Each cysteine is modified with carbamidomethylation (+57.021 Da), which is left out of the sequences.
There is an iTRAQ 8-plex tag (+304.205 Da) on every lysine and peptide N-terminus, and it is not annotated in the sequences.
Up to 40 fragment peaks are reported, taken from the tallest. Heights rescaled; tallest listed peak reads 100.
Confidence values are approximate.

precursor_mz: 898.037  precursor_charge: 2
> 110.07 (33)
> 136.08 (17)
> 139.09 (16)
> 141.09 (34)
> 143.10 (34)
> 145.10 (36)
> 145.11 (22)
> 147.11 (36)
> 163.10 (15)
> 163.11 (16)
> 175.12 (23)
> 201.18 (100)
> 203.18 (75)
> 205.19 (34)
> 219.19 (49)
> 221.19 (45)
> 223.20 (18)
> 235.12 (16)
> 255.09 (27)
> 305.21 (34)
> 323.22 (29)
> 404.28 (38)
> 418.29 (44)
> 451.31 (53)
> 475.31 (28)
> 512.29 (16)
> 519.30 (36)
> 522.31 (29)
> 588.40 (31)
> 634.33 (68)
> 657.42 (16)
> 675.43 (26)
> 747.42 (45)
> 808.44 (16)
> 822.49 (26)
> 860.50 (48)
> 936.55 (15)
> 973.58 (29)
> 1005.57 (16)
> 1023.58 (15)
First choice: VDDLLIIEEK
Confidence in the match: very high, 99%
Modifications: only the fixed ones; Theoretical neutral mass: 1794.0600 Da; Intensity explained: 29%; Bonds covered: 7 of 9; From protein: Cytoplasmic dynein 1 heavy chain 1 (DYNC1H1, Q14204)
Matched peaks: 451.31 -> y(1); 822.49 -> y(4); 404.28 -> b(1); 519.30 -> b(2); 634.33 -> b(3); 747.42 -> b(4); 860.50 -> b(5); 973.58 -> b(6); 305.21 -> whole tag

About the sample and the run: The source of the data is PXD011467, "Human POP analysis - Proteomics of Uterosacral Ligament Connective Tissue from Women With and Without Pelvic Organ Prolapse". The origin of the sample is Homo sapiens. Conditions of this sample: material: uterosacral ligament connective tissue. Proteins were cut into peptides with trypsin. Mass spectrometer: Q Exactive.